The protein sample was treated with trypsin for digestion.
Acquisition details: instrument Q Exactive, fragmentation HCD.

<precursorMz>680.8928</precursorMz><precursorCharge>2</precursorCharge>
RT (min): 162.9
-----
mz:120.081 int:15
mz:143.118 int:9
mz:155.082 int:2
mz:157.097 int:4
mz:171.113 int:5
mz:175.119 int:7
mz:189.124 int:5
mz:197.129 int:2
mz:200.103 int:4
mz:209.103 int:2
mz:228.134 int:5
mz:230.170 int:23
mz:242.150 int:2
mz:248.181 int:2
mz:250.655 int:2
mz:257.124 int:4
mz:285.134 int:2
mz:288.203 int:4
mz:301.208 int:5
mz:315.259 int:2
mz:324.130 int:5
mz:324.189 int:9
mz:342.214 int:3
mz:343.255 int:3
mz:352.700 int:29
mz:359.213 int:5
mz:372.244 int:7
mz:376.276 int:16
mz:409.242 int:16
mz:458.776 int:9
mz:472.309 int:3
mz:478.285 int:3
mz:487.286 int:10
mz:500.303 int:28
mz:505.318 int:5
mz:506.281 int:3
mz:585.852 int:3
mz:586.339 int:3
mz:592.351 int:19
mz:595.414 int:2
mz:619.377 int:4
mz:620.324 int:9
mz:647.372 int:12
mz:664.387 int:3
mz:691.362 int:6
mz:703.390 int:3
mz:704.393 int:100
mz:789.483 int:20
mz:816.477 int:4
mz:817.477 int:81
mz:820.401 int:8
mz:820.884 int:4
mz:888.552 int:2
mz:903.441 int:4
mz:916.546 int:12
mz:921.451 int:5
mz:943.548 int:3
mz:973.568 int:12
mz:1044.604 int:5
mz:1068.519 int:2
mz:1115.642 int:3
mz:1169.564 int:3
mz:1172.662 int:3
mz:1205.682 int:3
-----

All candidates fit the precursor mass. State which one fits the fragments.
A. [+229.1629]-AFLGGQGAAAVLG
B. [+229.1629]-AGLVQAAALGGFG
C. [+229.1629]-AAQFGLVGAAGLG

C, i.e. [+229.1629]-AAQFGLVGAAGLG.

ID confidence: 99%
What each peak is:
189.124	y2
301.208	b1
372.244	b2
500.303	b3
647.372	b4
704.393	b5
817.477	b6
916.546	b7
973.568	b8
1044.604	b9
1115.642	b10
1172.662	b11
171.113	y2-H2O
228.134	y3-H2O
472.309	a3
619.377	a4
789.483	a6
888.552	a7
157.097	VG internal
200.103	AQ internal
242.150	AGL internal
257.124	GAAG internal
120.081	imm F
230.170	tag ion